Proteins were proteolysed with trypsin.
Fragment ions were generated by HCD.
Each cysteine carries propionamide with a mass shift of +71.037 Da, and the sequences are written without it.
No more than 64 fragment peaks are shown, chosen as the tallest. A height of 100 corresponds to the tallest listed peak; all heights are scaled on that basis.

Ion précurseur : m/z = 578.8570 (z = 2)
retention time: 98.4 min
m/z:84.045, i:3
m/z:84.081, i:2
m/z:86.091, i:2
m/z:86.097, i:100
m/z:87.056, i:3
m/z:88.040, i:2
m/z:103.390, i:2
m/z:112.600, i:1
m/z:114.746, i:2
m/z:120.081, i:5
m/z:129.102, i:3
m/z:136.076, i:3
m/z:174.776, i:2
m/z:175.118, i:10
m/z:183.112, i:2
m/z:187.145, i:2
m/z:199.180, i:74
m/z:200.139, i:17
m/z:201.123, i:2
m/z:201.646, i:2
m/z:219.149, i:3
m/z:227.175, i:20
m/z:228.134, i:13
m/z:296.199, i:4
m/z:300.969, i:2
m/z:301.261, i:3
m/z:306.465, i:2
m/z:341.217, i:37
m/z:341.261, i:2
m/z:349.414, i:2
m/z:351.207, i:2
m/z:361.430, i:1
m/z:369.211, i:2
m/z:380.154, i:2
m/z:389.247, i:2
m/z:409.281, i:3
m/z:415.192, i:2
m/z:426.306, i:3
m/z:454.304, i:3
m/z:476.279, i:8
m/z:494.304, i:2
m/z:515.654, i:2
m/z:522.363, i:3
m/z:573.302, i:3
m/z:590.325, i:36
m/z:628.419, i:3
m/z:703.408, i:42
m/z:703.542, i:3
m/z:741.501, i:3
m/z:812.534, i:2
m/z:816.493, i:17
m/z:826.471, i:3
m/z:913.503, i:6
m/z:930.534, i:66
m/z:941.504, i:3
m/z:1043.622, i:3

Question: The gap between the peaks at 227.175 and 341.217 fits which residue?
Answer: They sit 114.042 apart, and that matches asparagine (N) (residue mass 114.043).

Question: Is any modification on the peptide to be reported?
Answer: None to report.

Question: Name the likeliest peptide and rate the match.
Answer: LINLLNSTIR
Probability correct: 0.99

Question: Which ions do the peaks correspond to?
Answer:
86.097,Imm-L/I
87.056,Imm-N
175.118,y1
199.180,a2
200.139,internal-IN-CO
227.175,b2
228.134,internal-IN
341.217,b3
389.247,y3
426.306,a4
454.304,b4
476.279,y4
573.302,y5-NH3
590.325,y5
703.408,y6
816.493,y7
913.503,y8-NH3
930.534,y8
1043.622,y9

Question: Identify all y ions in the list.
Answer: y1, y3, y4, y5, y6, y7, y8 and y9.

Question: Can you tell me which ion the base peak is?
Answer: m/z 86.097 represents Imm-L/I, namely the immonium ion of leucine or isoleucine.

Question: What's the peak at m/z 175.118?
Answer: The peak at m/z 175.118 is assigned to y1, which represents the last residue (R), charge 1+.

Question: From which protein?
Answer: Small ribosomal subunit protein bS6c (rps6, A0A891ZPG7, Phaeocystis globosa), residues 74 to 83.